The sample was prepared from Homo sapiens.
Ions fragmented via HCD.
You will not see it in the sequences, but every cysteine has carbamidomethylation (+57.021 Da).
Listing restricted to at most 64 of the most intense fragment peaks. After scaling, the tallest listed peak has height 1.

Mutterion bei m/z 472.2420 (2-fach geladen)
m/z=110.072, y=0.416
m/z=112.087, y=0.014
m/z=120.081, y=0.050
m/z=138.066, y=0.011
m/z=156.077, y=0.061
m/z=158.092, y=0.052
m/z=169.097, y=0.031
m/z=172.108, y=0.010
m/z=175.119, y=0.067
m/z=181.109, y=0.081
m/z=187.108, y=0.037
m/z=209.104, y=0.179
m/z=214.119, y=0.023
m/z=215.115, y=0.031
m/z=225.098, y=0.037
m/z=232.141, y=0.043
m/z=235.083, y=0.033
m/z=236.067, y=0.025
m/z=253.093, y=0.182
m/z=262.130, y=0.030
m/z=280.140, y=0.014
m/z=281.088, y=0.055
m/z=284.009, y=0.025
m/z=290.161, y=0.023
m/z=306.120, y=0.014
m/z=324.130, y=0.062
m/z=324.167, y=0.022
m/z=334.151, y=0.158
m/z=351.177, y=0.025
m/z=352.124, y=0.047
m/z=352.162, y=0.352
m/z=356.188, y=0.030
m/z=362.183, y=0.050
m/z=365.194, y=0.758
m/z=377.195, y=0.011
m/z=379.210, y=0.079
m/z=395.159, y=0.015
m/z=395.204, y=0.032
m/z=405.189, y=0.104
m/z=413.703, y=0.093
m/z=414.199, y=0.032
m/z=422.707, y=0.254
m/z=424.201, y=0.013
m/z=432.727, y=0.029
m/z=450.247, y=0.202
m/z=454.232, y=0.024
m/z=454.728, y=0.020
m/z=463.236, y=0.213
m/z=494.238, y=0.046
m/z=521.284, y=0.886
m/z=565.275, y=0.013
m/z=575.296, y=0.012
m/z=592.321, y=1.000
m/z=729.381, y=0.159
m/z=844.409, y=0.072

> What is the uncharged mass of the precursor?
Take the m/z, subtract 1.00728, multiply what remains by 2, and you get 942.469 Da.

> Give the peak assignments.
- 110.07: imm(H)
- 112.09: imm(R-NH3)
- 120.08: imm(F)
- 158.09: y1-NH3
- 175.12: y1
- 181.11: int HA-CO
- 187.11: a2
- 209.10: int HA
- 214.12: int AAA
- 215.12: y2-NH3
- 225.10: int DH-CO
- 232.14: y2
- 253.09: int DH
- 280.14: int HAA
- 324.13: int DHA
- 324.17: a3
- 334.15: b3-H2O
- 351.18: int HAAA
- 352.16: b3
- 362.18: y3-NH3
- 365.19: y7²⁺
- 379.21: y3
- 405.19: b4-H2O
- 413.70: y8-H2O²⁺
- 422.71: y8²⁺
- 450.25: y4
- 463.24: precursor-H2O²⁺
- 494.24: b5
- 521.28: y5
- 565.28: b6
- 575.30: y6-NH3
- 592.32: y6
- 729.38: y7
- 844.41: y8

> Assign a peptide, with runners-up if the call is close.
VDHAAAFGR
Conf.: very high, 99%
Alternative assignments: none close

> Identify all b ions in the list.
b3, b5 and b6.

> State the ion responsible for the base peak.
m/z 592.321 is assigned as y6, that is, the last 6 residues (AAAFGR), charge 1+.